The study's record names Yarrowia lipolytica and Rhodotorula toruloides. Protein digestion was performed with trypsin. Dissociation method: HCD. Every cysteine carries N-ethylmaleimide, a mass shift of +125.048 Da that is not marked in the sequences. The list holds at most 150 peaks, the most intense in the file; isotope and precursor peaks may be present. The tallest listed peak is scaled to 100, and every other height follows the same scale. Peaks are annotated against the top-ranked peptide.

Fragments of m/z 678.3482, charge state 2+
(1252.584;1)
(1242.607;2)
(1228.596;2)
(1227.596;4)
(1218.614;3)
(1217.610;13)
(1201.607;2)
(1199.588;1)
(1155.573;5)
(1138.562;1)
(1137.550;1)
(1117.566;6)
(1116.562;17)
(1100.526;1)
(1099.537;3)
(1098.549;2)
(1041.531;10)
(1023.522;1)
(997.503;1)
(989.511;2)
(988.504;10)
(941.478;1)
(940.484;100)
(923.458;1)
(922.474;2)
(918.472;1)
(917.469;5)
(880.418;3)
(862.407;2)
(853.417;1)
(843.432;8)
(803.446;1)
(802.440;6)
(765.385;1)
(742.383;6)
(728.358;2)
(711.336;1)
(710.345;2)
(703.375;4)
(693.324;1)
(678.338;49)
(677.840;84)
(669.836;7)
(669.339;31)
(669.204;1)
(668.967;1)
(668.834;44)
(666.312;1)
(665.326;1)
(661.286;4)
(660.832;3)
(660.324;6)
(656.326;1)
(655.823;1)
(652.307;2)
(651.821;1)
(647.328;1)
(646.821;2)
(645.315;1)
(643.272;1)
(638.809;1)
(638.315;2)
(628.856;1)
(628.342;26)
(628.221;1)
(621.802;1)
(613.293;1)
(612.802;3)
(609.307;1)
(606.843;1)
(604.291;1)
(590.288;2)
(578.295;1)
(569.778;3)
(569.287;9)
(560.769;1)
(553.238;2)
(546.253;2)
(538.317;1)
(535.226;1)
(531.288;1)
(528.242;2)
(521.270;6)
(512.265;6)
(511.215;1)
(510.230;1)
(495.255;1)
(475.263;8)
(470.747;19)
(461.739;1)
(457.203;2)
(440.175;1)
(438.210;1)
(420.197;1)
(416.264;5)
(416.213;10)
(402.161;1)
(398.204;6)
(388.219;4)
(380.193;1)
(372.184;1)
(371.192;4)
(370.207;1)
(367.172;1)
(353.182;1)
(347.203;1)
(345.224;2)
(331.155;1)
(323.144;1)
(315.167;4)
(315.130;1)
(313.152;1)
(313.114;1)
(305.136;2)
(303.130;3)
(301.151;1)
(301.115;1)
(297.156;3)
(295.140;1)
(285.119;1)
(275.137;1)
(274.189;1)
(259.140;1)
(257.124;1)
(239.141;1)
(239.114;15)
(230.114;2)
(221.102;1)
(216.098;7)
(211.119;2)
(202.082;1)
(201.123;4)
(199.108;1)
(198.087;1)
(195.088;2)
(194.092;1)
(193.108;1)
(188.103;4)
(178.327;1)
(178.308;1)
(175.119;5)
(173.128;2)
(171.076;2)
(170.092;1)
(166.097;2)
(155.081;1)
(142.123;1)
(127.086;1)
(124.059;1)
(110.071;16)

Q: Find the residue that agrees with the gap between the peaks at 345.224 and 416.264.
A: The peaks are 71.040 apart, matching alanine (A) with residue mass 71.037.

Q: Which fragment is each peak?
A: 175.119 -> y1 +R; 274.189 -> y2 +V; 345.224 -> y3 +A; 416.264 -> y4 +A; 531.288 -> y5 +D; 628.342 -> y6 +P; 742.383 -> y7 +N; 843.432 -> y8 +T; 940.484 -> y9 +P; 470.747 -> y9 2+; 1041.531 -> y10 +T; 521.270 -> y10 2+; 1155.573 -> y11 +N; 578.295 -> y11 2+; 1242.607 -> y12 +S; 621.802 -> y12 2+; 201.123 -> b2 +LS; 315.167 -> b3 +N; 416.213 -> b4 +T; 728.358 -> b7 +PTN; 922.474 -> y9-H2O; 923.458 -> y9-NH3; 461.739 -> y9-H2O 2+; 1023.522 -> y10-H2O; 512.265 -> y10-H2O 2+; 569.287 -> y11-H2O 2+; 569.778 -> y11-NH3 2+; 612.802 -> y12-H2O 2+; 613.293 -> y12-NH3 2+; 297.156 -> b3-H2O; 398.204 -> b4-H2O; 495.255 -> b5-H2O; 710.345 -> b7-H2O; 711.336 -> b7-NH3; 173.128 -> a2; 388.219 -> a4; 188.103 -> internal NT-CO; 198.087 -> internal NT-H2O; 199.108 -> internal TP; 202.082 -> internal SN; 216.098 -> internal NT; 285.119 -> internal SNT-H2O; 295.140 -> internal NTP-H2O; 303.130 -> internal SNT; 313.152 -> internal NTP

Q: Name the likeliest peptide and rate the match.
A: LSNTPTNPDAAVR - very high

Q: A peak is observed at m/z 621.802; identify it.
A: m/z 621.802 is assigned as y12 2+, that is, the last 12 residues (SNTPTNPDAAVR), charge 2+.

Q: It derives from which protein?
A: Leucine carboxyl methyltransferase 1 (AAT19DRAFT_14800, A0A2T0A8V0, Rhodotorula toruloides), residues 7 to 19.

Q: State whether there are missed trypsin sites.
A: Zero.